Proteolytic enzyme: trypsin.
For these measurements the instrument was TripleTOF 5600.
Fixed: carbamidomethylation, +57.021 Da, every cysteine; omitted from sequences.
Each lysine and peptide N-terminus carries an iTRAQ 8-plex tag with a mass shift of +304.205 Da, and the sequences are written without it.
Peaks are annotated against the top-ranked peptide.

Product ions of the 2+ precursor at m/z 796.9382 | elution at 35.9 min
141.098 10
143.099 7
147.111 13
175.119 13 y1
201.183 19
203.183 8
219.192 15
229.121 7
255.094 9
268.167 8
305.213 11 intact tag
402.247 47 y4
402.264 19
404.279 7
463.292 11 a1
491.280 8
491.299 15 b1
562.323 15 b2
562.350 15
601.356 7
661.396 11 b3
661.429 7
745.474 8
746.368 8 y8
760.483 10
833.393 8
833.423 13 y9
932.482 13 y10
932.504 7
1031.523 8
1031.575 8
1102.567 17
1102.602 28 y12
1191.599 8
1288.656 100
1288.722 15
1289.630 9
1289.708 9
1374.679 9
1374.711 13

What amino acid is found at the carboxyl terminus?
Arginine [R].

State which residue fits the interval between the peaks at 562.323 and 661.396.
Taking the difference yields 99.073, in agreement with valine (V), residue mass 99.068.

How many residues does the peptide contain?
It contains 13 residues.

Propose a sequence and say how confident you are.
WAVVSGATDGIGR
ID confidence: 0.99

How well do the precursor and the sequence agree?
Calc. m/z 796.9385, error -0.4 ppm.

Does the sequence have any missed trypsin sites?
No, none.

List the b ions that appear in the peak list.
b1, b2 and b3.